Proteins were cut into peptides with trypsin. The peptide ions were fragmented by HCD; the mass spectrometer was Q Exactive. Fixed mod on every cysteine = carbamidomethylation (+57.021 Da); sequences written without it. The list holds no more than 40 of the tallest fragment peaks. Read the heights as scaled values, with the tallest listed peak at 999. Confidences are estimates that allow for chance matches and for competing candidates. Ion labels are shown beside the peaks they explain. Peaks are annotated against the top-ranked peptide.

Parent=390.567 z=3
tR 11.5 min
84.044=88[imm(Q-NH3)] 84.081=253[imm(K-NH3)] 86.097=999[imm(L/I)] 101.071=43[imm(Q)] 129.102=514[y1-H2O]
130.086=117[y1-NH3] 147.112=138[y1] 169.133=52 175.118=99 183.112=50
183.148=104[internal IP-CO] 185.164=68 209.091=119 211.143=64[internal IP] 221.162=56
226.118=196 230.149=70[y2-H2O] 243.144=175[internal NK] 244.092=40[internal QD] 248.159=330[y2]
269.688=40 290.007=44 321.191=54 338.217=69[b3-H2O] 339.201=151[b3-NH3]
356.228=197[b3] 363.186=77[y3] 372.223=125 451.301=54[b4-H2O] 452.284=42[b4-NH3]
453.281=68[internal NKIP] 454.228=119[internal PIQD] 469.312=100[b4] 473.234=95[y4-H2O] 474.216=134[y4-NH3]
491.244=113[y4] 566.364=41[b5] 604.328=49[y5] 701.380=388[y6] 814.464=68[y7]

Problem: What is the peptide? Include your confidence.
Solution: LNKIPIQDTK (confidence 99%)

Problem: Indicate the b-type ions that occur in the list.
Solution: b3, b4 and b5.

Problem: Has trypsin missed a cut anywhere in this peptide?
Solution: Cleavage was missed after K3, for a total of 1.

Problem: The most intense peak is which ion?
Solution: The annotation at m/z 86.097 is imm(L/I), which stands for the immonium ion of leucine or isoleucine.